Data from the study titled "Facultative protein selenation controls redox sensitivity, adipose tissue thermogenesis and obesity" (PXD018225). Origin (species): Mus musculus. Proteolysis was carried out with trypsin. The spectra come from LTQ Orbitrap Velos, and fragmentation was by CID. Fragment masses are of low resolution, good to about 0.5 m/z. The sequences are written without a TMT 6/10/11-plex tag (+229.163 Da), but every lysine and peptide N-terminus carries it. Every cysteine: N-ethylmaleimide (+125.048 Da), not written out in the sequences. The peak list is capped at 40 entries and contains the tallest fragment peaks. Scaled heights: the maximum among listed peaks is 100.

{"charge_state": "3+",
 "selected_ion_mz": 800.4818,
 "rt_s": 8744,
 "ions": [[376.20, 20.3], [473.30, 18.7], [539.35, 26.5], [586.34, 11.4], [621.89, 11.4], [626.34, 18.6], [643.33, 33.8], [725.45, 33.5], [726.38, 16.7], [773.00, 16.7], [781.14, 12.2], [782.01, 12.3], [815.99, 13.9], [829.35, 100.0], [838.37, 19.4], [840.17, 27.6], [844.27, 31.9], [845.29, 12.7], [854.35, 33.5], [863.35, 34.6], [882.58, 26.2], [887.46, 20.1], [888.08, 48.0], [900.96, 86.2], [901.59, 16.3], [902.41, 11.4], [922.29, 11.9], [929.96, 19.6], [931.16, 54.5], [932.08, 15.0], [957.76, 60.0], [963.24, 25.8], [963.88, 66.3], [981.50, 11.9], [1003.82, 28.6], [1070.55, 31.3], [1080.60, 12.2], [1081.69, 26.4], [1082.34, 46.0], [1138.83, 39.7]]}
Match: TYASLTTLPVLATIVSYK
Assignment confidence: 0.90
Formula: C107[13C]8H189N21[15N]2O31
Mass error: +4.4 ppm
Matched intensity: 22%
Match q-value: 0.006
Protein: Complex I assembly factor TMEM126B, mitochondrial (Tmem126b, Q9D1R1)
Location: 106-123
Organism: Mus musculus
Observed mass: 2398.424 Da
Residues whose order the peaks leave open: T1-L8, P9-I14
Ions assigned: 376.20 (y1); 539.35 (y2); 626.34 (y3); 725.45 (y4); 726.38 (y4 isotope); 838.37 (y5 or b14++); 887.46 (b15++); 931.16 (b16++); 1003.82 (b17-H2O++); 1080.60 (b8)